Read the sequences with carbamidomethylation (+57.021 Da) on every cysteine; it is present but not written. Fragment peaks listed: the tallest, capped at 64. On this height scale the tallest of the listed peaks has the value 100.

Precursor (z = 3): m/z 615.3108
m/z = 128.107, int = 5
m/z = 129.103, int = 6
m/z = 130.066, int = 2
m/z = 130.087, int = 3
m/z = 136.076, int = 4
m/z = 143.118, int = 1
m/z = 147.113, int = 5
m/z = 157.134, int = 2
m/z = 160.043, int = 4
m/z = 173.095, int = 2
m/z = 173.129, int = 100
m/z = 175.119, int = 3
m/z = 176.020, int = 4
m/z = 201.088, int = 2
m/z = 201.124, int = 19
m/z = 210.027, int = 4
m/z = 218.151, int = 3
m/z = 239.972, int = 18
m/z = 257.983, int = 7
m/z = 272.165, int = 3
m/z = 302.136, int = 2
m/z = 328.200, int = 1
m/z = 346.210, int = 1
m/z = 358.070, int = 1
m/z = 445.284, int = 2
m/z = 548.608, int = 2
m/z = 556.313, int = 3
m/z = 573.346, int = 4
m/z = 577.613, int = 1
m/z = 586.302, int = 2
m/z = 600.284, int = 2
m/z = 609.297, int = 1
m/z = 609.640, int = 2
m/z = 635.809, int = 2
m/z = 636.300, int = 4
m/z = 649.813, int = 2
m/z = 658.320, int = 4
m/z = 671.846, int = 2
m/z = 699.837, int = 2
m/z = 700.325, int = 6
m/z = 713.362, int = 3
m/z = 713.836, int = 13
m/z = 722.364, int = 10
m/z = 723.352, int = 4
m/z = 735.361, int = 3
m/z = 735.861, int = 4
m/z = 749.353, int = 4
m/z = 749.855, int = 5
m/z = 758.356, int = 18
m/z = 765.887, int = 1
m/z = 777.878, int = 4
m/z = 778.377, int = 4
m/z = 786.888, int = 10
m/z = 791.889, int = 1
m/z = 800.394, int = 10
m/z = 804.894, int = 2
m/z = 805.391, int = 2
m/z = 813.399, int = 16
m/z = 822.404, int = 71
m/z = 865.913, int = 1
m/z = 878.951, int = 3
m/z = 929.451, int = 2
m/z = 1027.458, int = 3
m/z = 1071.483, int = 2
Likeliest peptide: SIAETIVYGALDQVQAK with a potassium ion in place of a proton (+37.956 Da) (unlocalised)
Probability correct: 90%
Next best: none in contention
Observed mass: 1842.911 Da
Annotated peaks:
m/z = 128.107, int = 5, assignment = ?
m/z = 129.103, int = 6, assignment = y1-H2O
m/z = 130.066, int = 2, assignment = ?
m/z = 130.087, int = 3, assignment = y1-NH3
m/z = 136.076, int = 4, assignment = imm Y
m/z = 143.118, int = 1, assignment = ?
m/z = 147.113, int = 5, assignment = y1
m/z = 157.134, int = 2, assignment = ?
m/z = 160.043, int = 4, assignment = ?
m/z = 173.095, int = 2, assignment = ?
m/z = 173.129, int = 100, assignment = a2
m/z = 175.119, int = 3, assignment = ?
m/z = 176.020, int = 4, assignment = ?
m/z = 201.088, int = 2, assignment = internal-AE
m/z = 201.124, int = 19, assignment = b2
m/z = 210.027, int = 4, assignment = ?
m/z = 218.151, int = 3, assignment = y2
m/z = 239.972, int = 18, assignment = ?
m/z = 257.983, int = 7, assignment = ?
m/z = 272.165, int = 3, assignment = b3
m/z = 302.136, int = 2, assignment = internal-AET
m/z = 328.200, int = 1, assignment = y3-H2O
m/z = 346.210, int = 1, assignment = y3
m/z = 358.070, int = 1, assignment = ?
m/z = 445.284, int = 2, assignment = y4
m/z = 548.608, int = 2, assignment = y15 3+
m/z = 556.313, int = 3, assignment = y5-NH3
m/z = 573.346, int = 4, assignment = y5
m/z = 577.613, int = 1, assignment = ?
m/z = 586.302, int = 2, assignment = y16 3+
m/z = 600.284, int = 2, assignment = ?
m/z = 609.297, int = 1, assignment = ?
m/z = 609.640, int = 2, assignment = p-NH3 3+
m/z = 635.809, int = 2, assignment = ?
m/z = 636.300, int = 4, assignment = ?
m/z = 649.813, int = 2, assignment = ?
m/z = 658.320, int = 4, assignment = ?
m/z = 671.846, int = 2, assignment = y12 2+
m/z = 699.837, int = 2, assignment = ?
m/z = 700.325, int = 6, assignment = ?
m/z = 713.362, int = 3, assignment = y13-H2O 2+
m/z = 713.836, int = 13, assignment = ?
m/z = 722.364, int = 10, assignment = y13 2+
m/z = 723.352, int = 4, assignment = ?
m/z = 735.361, int = 3, assignment = ?
m/z = 735.861, int = 4, assignment = ?
m/z = 749.353, int = 4, assignment = ?
m/z = 749.855, int = 5, assignment = ?
m/z = 758.356, int = 18, assignment = ?
m/z = 765.887, int = 1, assignment = ?
m/z = 777.878, int = 4, assignment = y14-H2O 2+
m/z = 778.377, int = 4, assignment = y14-NH3 2+
m/z = 786.888, int = 10, assignment = y14 2+
m/z = 791.889, int = 1, assignment = ?
m/z = 800.394, int = 10, assignment = ?
m/z = 804.894, int = 2, assignment = ?
m/z = 805.391, int = 2, assignment = ?
m/z = 813.399, int = 16, assignment = y15-H2O 2+
m/z = 822.404, int = 71, assignment = y15 2+
m/z = 865.913, int = 1, assignment = ?
m/z = 878.951, int = 3, assignment = y16 2+
m/z = 929.451, int = 2, assignment = ?
m/z = 1027.458, int = 3, assignment = ?
m/z = 1071.483, int = 2, assignment = ?

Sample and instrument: Proteolysis: trypsin. MS/MS acquired on Q Exactive.